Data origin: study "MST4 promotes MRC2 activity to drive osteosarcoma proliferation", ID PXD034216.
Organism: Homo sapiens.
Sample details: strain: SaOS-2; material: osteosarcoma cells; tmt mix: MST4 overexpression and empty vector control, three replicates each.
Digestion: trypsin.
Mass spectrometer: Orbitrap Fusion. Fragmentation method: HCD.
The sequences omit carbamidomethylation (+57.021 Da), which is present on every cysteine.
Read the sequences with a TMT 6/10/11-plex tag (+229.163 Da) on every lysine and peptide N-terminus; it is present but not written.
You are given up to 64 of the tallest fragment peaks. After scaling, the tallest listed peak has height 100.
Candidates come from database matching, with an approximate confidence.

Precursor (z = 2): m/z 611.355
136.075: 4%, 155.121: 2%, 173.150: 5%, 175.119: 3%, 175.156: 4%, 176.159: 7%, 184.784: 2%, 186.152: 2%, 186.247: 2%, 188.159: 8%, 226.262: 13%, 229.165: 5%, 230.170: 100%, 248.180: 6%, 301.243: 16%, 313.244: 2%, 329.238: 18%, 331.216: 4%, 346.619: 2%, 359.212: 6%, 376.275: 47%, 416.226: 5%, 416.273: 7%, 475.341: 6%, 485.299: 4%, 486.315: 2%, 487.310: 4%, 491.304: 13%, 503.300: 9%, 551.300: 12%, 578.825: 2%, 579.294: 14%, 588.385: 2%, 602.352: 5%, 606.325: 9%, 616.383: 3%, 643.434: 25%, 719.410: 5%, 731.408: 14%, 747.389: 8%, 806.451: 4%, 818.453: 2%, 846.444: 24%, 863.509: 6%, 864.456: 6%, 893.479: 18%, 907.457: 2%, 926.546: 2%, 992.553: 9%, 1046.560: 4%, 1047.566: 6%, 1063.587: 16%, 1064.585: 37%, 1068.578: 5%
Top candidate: VSSIN[Deamidated]DK
Estimated probability: 99%
Molecular formula: C47[13C]8H94N10[15N]2O18
Monoisotopic mass: 1220.7018 Da
Intensity explained: 54%
Backbone bonds with an ion: 6 of 6
Protein match: Unconventional myosin-Ic (MYO1C, O00159)
Residues: 275-281
Protein's organism: Homo sapiens
Neutral mass: 1220.695 Da
Order not shown by the fragments: none
Assignments:
| m/z | ion |
|---|---|
| 230.17 | cleaved tag |
| 301.24 | a1 |
| 329.24 | b1 |
| 376.28 | y1 |
| 416.27 | b2 |
| 485.30 | b3-H2O |
| 491.30 | y2 |
| 503.30 | b3 |
| 602.35 | precursor-H2O²⁺ |
| 606.33 | y3 |
| 616.38 | b4 |
| 719.41 | y4 |
| 731.41 | b5 |
| 806.45 | y5 |
| 846.44 | b6 |
| 893.48 | y6 |